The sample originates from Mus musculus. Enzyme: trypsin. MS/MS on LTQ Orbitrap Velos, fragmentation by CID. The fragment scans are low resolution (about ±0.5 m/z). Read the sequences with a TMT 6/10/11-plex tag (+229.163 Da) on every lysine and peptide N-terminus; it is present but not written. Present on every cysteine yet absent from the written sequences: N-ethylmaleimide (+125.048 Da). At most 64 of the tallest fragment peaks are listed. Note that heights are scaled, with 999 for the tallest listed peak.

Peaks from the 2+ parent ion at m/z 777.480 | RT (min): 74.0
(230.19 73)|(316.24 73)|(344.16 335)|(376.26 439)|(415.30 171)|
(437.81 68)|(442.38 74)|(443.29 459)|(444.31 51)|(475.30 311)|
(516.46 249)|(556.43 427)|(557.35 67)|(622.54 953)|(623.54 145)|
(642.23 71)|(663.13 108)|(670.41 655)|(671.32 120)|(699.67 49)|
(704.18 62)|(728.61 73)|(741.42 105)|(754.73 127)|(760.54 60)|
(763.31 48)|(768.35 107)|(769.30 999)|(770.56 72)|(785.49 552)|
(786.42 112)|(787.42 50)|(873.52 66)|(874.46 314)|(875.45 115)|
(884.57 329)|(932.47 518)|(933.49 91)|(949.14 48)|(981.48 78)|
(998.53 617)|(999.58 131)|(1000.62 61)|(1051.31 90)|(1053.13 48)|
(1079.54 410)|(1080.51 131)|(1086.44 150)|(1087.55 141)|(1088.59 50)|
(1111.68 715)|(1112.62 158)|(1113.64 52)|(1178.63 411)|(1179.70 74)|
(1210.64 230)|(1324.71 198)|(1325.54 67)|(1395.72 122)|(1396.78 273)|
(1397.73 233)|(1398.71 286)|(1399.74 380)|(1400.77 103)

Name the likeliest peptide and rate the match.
{"NVLNVYFVK": "99%"}

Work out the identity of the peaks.
622.54 (y3), 1111.68 (y7), 670.41 (b4), 998.53 (y6), 785.49 (y4), 932.47 (b6), 443.29 (b2), 376.26 (y1), 556.43 (b3 or y7^2+), 1178.63 (b8), 1079.54 (b7), 344.16 (b1), 884.57 (y5), 475.30 (y2), 1210.64 (y8), 415.30 (a2), 1112.62 (y7 13C), 623.54 (y3 13C), 1080.51 (b7 13C), 999.58 (y6 13C), 671.32 (b4 13C), 786.42 (y4 13C), 741.42 (a5), 933.49 (b6 13C), 981.48 (y6-NH3), 1179.70 (b8 13C), 316.24 (a1), 444.31 (b2 13C)

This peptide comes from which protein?
Acyl-coenzyme A diphosphatase FITM2 (Fitm2, P59266), residues 54 to 62.